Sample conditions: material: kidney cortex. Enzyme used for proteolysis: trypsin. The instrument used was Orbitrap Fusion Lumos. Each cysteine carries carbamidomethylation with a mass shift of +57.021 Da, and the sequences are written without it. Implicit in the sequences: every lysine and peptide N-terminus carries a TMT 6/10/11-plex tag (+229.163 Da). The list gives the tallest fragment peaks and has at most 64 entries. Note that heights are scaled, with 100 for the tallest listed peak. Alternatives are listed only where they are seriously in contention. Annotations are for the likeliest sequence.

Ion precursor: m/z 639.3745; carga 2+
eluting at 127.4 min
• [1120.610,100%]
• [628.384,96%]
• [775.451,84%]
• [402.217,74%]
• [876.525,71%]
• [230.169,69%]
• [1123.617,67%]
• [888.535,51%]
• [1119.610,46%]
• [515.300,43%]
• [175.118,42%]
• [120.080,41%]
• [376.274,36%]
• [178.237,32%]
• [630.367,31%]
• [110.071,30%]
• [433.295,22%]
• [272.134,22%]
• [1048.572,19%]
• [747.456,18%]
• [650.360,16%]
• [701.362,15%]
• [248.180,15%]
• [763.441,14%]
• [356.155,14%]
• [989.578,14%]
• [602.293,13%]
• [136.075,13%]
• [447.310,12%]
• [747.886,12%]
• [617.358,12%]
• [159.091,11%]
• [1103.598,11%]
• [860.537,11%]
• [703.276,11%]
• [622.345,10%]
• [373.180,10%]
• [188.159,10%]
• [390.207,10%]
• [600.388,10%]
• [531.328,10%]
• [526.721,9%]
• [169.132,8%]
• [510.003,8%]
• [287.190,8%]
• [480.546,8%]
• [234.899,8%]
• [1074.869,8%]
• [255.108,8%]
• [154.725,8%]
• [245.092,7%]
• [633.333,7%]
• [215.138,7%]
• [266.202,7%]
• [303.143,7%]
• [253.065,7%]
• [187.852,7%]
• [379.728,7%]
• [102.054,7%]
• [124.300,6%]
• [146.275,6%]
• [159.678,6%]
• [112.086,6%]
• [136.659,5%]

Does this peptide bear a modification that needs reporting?
Nope.

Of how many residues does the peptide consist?
Residue count: 9.

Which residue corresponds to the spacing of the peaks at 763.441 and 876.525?
Spacing 113.084 -> leucine or isoleucine (L/I), residue mass 113.084.

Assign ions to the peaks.
imm(R-NH3) = 112.09 | imm(F) = 120.08 | y1 = 175.12 | int LT = 215.14 | tag ion = 230.17 | y2-NH3 = 272.13 | b1 = 287.19 | y3-NH3 = 373.18 | y3 = 390.21 | b2 = 402.22 | b3 = 515.30 | a4 = 600.39 | b4 = 628.38 | precursor-H2O²⁺ = 630.37 | y5-NH3 = 633.33 | y5 = 650.36 | a5 = 747.46 | y6 = 763.44 | b5 = 775.45 | a6 = 860.54 | y7 = 876.53 | b6 = 888.54 | b7 = 989.58

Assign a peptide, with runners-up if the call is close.
GDLLFLTNR
Reliability: confident, 99%